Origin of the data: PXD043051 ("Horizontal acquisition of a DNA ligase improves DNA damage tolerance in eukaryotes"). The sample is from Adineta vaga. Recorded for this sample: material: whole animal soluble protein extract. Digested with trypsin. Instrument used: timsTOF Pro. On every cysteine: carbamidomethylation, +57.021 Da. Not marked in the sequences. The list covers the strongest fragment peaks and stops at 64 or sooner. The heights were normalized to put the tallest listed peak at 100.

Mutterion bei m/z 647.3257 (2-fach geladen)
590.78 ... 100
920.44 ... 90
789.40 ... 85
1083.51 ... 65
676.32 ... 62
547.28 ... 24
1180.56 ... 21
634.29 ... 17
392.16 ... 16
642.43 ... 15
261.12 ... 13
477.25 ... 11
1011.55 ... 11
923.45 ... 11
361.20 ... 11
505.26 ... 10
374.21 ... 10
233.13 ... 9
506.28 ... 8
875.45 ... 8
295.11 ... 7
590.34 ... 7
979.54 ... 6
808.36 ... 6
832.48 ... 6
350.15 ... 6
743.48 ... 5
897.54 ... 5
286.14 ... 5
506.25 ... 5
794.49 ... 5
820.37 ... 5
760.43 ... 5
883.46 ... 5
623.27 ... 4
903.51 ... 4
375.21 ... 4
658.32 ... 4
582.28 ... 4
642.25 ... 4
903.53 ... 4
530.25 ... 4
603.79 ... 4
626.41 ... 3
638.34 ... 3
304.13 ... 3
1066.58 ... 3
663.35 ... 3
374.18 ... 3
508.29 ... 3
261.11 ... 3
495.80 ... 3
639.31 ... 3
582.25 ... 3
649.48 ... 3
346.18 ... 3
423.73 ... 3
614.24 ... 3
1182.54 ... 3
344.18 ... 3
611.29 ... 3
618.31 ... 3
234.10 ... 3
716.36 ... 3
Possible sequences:
- IPYMIEWWR (confidence 99%)
Chemical formula: C64H88N14O13S
Calculated monoisotopic mass: 1292.6376 Da
Mass error: -0.6 ppm
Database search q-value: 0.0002
Labelled peaks:
590.78 ... 100 y8²⁺
920.44 ... 90 y6
789.40 ... 85 y5
1083.51 ... 65 y7
676.32 ... 62 y4
547.28 ... 24 y3
1180.56 ... 21 y8
634.29 ... 17 internal PYMIE
392.16 ... 16 internal PYM
642.43 ... 15 ?
261.12 ... 13 internal PY
477.25 ... 11 ?
1011.55 ... 11 ?
923.45 ... 11 ?
361.20 ... 11 y2
505.26 ... 10 ?
374.21 ... 10 ?
233.13 ... 9 ?
506.28 ... 8 ?
875.45 ... 8 ?
295.11 ... 7 internal YM
590.34 ... 7 ?
979.54 ... 6 ?
808.36 ... 6 ?
832.48 ... 6 ?
350.15 ... 6 ?
743.48 ... 5 ?
897.54 ... 5 ?
286.14 ... 5 ?
506.25 ... 5 ?
794.49 ... 5 ?
820.37 ... 5 internal PYMIEW
760.43 ... 5 ?
883.46 ... 5 ?
623.27 ... 4 ?
903.51 ... 4 ?
375.21 ... 4 ?
658.32 ... 4 ?
582.28 ... 4 ?
642.25 ... 4 ?
903.53 ... 4 ?
530.25 ... 4 y3-NH3
603.79 ... 4 ?
626.41 ... 3 ?
638.34 ... 3 ?
304.13 ... 3 ?
1066.58 ... 3 ?
663.35 ... 3 ?
374.18 ... 3 internal MIE
508.29 ... 3 ?
261.11 ... 3 ?
495.80 ... 3 ?
639.31 ... 3 ?
582.25 ... 3 ?
649.48 ... 3 ?
346.18 ... 3 ?
423.73 ... 3 ?
614.24 ... 3 ?
1182.54 ... 3 ?
344.18 ... 3 ?
611.29 ... 3 ?
618.31 ... 3 ?
234.10 ... 3 ?
716.36 ... 3 ?